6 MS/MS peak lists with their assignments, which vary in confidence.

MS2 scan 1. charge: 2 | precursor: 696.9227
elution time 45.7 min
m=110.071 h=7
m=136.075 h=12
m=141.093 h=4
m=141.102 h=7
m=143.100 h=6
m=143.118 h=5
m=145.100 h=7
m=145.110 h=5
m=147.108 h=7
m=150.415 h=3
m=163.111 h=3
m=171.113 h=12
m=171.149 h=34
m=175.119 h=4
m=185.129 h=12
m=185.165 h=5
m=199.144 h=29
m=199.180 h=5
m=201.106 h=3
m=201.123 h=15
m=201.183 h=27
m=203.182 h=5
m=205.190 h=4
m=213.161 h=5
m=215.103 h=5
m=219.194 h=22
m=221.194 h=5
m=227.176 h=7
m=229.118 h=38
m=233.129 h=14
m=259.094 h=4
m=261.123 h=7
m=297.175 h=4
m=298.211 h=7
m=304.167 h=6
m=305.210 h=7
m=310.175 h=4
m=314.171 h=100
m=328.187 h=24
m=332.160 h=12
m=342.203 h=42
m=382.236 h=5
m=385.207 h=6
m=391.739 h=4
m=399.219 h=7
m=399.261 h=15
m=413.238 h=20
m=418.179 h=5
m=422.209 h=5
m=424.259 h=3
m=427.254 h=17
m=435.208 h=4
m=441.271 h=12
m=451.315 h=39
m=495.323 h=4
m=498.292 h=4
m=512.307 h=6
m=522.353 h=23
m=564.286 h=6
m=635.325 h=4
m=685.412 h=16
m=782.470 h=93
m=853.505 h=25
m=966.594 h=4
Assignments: immonium Y = 136.075; a2 = 171.149; int LA = 185.129; b2 = 199.144; int LL-CO = 199.180; int DL-CO = 201.123; int VD = 215.103; int LL = 227.176; int DL = 229.118; int PY-CO = 233.129; int PY = 261.123; int LLA = 298.211; cleaved tag = 305.210; b3 = 314.171; int VDL = 328.187; int APY = 332.160; int DLL = 342.203; a4 = 399.261; int DLLA = 413.238; b4 = 427.254; int VDLL = 441.271; y1 = 451.315; y2 = 522.353; y3 = 685.412; y4 = 782.470; y5 = 853.505; y6 = 966.594
Match: VVDLLAPYAK(+304.21)
Est. probability: 0.99

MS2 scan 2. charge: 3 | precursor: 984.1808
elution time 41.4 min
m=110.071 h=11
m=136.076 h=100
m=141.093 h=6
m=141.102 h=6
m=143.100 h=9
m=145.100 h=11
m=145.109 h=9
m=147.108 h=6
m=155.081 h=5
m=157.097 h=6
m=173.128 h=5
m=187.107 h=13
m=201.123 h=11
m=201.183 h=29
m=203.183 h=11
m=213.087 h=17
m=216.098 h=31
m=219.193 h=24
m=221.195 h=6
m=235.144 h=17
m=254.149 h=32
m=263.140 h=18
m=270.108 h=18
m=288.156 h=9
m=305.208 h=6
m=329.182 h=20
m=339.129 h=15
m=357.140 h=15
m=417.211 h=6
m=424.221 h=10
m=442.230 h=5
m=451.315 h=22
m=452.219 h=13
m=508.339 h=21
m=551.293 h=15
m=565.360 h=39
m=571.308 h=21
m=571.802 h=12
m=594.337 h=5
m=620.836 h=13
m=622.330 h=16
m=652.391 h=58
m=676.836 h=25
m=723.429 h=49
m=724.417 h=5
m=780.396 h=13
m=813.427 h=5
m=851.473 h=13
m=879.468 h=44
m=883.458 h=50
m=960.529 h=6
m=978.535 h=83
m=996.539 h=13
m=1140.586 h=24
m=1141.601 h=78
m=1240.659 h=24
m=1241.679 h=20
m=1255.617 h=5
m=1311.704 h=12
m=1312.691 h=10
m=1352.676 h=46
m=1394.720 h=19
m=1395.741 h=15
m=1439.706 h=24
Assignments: immonium H = 110.071; immonium Y = 136.076; int VG = 157.097; int TV-CO = 173.128; int VS = 187.107; int TV = 201.123; int PD = 213.087; b2 = 216.098; int VY-CO = 235.144; int VY = 263.140; int PDG = 270.108; int TVS = 288.156; b3 = 329.182; int SPDG = 357.140; y6²⁺ = 442.230; y1 = 451.315; y2 = 508.339; y3 = 565.360; b11²⁺ = 571.308; a6 = 594.337; b12²⁺ = 620.836; b6 = 622.330; y4 = 652.391; y11²⁺ = 676.836; y5 = 723.429; b8 = 780.396; a9 = 851.473; b9 = 879.468; y6 = 883.458; b10-H2O = 960.529; b10 = 978.535; y7 = 996.539; y9 = 1140.586; b11 = 1141.601; b12 = 1240.659; y10 = 1255.617; b13 = 1311.704; y11 = 1352.676; y12 = 1439.706
Match: TNLVGHTGVVYVATVSPDGSLC(+57.02)ASGGK(+304.21)
Est. probability: 0.99

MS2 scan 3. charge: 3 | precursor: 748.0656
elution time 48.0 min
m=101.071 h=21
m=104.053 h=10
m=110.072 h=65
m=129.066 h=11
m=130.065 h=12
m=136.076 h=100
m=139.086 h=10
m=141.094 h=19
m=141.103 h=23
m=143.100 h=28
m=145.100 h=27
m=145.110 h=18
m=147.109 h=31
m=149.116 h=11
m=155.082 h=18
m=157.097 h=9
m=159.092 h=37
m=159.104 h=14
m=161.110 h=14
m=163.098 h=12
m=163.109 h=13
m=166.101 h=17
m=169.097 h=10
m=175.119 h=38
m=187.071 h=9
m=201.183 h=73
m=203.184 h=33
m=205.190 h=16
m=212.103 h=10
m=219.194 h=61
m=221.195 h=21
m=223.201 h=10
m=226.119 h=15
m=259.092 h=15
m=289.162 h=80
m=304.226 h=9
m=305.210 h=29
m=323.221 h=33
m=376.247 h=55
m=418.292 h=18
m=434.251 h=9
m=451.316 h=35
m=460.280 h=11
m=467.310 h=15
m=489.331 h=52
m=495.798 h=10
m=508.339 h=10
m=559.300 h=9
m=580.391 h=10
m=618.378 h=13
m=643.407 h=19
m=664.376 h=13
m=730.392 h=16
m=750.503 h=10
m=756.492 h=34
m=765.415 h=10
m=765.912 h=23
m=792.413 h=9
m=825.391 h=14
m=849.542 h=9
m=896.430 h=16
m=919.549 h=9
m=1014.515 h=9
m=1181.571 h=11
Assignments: immonium H = 110.072; immonium Y = 136.076; y1 = 175.119; y2 = 289.162; cleaved tag = 305.210; b1 = 376.247; b2 = 489.331; b4 = 643.407; b5 = 756.492; y8 = 825.391; y9 = 896.430; b6 = 919.549; y12 = 1181.571
Match: (+304.21)-AIPGLYAAGEVAGGIHGN(+0.98)NR
Est. probability: 0.85
Other contenders: (+304.21)-AIPGLYAAGEVAGGIHGNN(+0.98)R (prob. 0.10)

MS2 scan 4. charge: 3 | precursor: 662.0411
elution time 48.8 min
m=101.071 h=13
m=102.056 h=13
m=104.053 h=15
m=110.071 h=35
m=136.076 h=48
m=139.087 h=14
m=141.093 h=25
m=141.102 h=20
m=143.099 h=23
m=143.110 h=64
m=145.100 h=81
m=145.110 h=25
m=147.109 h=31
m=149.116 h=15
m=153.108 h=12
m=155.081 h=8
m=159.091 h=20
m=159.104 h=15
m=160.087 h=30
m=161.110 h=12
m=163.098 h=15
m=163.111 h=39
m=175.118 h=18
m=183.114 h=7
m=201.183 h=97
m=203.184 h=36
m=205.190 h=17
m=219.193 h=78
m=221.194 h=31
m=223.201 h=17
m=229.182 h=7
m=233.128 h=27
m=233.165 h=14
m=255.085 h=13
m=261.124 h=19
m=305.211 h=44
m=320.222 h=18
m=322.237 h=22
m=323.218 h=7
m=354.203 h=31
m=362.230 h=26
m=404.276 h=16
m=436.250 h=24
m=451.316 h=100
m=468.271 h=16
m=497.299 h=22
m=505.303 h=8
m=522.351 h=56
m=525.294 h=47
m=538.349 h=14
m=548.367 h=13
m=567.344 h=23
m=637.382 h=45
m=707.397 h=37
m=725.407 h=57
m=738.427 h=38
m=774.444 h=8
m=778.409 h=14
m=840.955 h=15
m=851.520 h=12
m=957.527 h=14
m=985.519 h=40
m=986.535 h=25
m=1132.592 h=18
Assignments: immonium Y = 136.076; cleaved tag = 305.211; b1 = 362.230; y1 = 451.316; a2 = 497.299; y2 = 522.351; b2 = 525.294; y3 = 637.382; b4-H2O = 707.397; b4 = 725.407; y4 = 738.427; y5 = 851.520; a6 = 957.527; b6 = 985.519; b7 = 1132.592
Match: (+304.21)-GYISPYFITDAK(+304.21) selected as M+1
Est. probability: 0.99

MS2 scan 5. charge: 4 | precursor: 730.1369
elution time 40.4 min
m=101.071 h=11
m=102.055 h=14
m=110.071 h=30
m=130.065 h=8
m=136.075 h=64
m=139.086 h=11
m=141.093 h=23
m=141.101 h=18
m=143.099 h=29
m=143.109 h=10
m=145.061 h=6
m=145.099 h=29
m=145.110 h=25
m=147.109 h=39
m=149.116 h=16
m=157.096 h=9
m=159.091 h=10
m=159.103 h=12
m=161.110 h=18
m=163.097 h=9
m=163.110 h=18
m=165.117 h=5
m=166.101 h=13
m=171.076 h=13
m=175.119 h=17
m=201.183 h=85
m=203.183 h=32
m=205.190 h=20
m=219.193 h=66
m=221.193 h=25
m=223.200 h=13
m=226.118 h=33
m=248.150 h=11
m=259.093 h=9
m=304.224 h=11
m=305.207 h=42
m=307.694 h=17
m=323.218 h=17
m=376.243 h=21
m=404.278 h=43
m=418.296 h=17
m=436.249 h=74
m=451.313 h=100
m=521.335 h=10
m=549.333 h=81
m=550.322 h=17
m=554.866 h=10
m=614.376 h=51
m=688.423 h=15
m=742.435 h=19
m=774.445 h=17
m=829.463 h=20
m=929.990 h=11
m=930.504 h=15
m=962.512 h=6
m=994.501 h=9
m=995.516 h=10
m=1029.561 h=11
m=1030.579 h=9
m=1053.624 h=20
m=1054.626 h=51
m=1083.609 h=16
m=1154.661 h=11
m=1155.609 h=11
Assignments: immonium E = 102.055; immonium Y = 136.075; y2²⁺ = 307.694; b1 = 436.249; y1 = 451.313; a2 = 521.335; b2 = 549.333; y2 = 614.376; y4 = 742.435; y5 = 829.463
Match: (+304.21)-MIPDLTVIRPADGNEC(+57.02)SGAYK(+304.21) selected as M+2
Est. probability: 0.80

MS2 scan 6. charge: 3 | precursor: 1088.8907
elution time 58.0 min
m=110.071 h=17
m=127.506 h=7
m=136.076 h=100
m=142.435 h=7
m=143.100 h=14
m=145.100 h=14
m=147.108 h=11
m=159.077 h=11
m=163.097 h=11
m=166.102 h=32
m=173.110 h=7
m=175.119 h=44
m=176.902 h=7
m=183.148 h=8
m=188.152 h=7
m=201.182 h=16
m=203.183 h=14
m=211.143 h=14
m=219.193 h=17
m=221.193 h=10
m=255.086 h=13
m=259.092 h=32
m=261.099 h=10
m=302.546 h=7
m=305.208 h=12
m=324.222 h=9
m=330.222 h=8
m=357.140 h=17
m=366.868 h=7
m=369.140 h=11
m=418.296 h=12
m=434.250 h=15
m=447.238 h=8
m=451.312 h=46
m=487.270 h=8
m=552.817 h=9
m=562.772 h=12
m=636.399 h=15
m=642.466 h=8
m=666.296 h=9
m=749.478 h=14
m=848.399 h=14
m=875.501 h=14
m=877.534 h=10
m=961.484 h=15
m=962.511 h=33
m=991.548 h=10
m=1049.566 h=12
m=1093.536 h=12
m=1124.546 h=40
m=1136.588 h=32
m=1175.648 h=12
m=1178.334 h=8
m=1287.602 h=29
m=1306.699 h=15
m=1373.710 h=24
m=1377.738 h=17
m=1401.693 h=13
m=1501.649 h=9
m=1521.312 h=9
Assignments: immonium Y = 136.076; y1 = 175.119; cleaved tag = 305.208; b1 = 434.250; b5 = 848.399; y7 = 875.501; b6 = 961.484; y8 = 962.511; y9 = 1049.566; b7 = 1124.546; y10 = 1136.588; b8 = 1287.602; y12 = 1306.699; y13 = 1377.738
Match: (+304.21)-EGQNDIYYITGESIAAVSSSPFLETLR
Est. probability: 0.90

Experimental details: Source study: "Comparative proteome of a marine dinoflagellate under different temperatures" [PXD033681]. The sample was obtained from Prorocentrum donghaiense. Enzyme used for proteolysis: trypsin. Tandem mass spectra were obtained on Q Exactive by means of HCD fragmentation.